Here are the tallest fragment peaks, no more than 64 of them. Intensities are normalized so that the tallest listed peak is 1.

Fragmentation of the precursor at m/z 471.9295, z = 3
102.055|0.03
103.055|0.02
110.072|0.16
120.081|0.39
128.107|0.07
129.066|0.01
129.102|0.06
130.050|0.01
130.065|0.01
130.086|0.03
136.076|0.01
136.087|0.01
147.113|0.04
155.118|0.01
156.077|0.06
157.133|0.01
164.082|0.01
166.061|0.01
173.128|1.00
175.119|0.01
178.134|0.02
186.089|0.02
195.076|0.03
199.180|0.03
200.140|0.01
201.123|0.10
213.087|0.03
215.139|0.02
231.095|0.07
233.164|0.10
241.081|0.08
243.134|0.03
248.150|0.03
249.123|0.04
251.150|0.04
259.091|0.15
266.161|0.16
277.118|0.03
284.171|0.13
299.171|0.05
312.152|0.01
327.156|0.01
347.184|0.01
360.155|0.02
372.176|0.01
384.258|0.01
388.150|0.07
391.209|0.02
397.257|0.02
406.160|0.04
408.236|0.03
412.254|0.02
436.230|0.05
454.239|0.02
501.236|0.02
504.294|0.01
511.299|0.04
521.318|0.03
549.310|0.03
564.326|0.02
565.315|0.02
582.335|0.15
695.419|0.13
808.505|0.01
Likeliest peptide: SLEEFIIANIHK (very high)
Backbone bonds with an ion: 8 of 11; Protein match: Putative alp7A (BG04_366, A0A0B6APL8); Location: 266-277; Precursor neutral mass: 1412.767 Da; Order not shown by the fragments: S1-L2, E3-F5
Ions assigned:
102.055|0.03 immonium E
103.055|0.02 ?
110.072|0.16 immonium H
120.081|0.39 immonium F
128.107|0.07 ?
129.066|0.01 ?
129.102|0.06 y1-H2O
130.050|0.01 ?
130.065|0.01 ?
130.086|0.03 y1-NH3
136.076|0.01 ?
136.087|0.01 ?
147.113|0.04 y1
155.118|0.01 ?
156.077|0.06 ?
157.133|0.01 ?
164.082|0.01 ?
166.061|0.01 ?
173.128|1.00 a2
175.119|0.01 ?
178.134|0.02 ?
186.089|0.02 AN internal
195.076|0.03 ?
199.180|0.03 ?
200.140|0.01 ?
201.123|0.10 b2
213.087|0.03 ?
215.139|0.02 LE-CO internal
231.095|0.07 EE-CO internal
233.164|0.10 ?
241.081|0.08 EE-H2O internal
243.134|0.03 LE internal
248.150|0.03 ?
249.123|0.04 EF-CO internal
251.150|0.04 IH internal
259.091|0.15 EE internal
266.161|0.16 y2-H2O
277.118|0.03 EF internal
284.171|0.13 y2
299.171|0.05 IAN internal
312.152|0.01 b3-H2O
327.156|0.01 ?
347.184|0.01 ?
360.155|0.02 ?
372.176|0.01 LEE internal
384.258|0.01 ?
388.150|0.07 EEF-H2O internal
391.209|0.02 ?
397.257|0.02 y3
406.160|0.04 EEF internal
408.236|0.03 ?
412.254|0.02 IIAN internal
436.230|0.05 ANIH internal
454.239|0.02 ?
501.236|0.02 ?
504.294|0.01 ?
511.299|0.04 y4
521.318|0.03 ?
549.310|0.03 ?
564.326|0.02 ?
565.315|0.02 ?
582.335|0.15 y5
695.419|0.13 y6
808.505|0.01 y7

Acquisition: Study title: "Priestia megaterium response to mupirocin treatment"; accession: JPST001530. Origin (species): Priestia megaterium NBRC 15308 = ATCC 14581. Digestion of the proteins employed trypsin. Instrument: Q Exactive.